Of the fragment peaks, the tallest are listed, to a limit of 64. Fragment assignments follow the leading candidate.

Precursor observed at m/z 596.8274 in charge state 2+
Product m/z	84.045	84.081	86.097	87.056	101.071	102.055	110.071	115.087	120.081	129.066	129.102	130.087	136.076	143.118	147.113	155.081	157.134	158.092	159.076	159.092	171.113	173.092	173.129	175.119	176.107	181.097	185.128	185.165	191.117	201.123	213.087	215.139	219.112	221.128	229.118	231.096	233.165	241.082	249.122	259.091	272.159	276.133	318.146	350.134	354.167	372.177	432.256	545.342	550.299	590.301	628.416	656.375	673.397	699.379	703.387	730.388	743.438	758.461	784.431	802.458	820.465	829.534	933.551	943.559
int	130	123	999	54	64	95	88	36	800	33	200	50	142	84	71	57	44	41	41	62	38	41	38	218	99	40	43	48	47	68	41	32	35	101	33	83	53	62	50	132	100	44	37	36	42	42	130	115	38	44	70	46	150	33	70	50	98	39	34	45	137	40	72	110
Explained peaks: 175.119 y(1) +R, 432.256 y(4) +SGL, 545.342 y(5) +I, 673.397 y(6) +Q, 820.465 y(7) +F, 933.551 y(8) +L, 259.091 b(2) +EE, 372.177 b(3) +L, 158.092 y(1)-NH3, 656.375 y(6)-NH3, 802.458 y(7)-H2O, 241.082 b(2)-H2O, 354.167 b(3)-H2O, 102.055 a(1), 231.096 a(2), 143.118 int. GL-CO, 171.113 int. GL, 173.129 int. IS-CO, 201.123 int. IS, 276.133 int. FQ, 84.045 E-H2O immonium, 86.097 L/I immonium, 101.071 Q immonium, 120.081 F immonium
Match: EELFQISGLR isolated at M+1
Confidence in the match: strong, 85%
Alternative assignments: AFTAVIATWGR (very weak, 10%)
The evidence is split between these peptides.
Formula: C53H86N14O17
Calculated monoisotopic mass: 1190.6295 Da
Cleavages seen: 6 of 9

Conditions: Organism of origin: Phaeodactylum tricornutum. Experimental condition: material: cells. Enzyme used for proteolysis: trypsin. Instrument | Q Exactive Plus.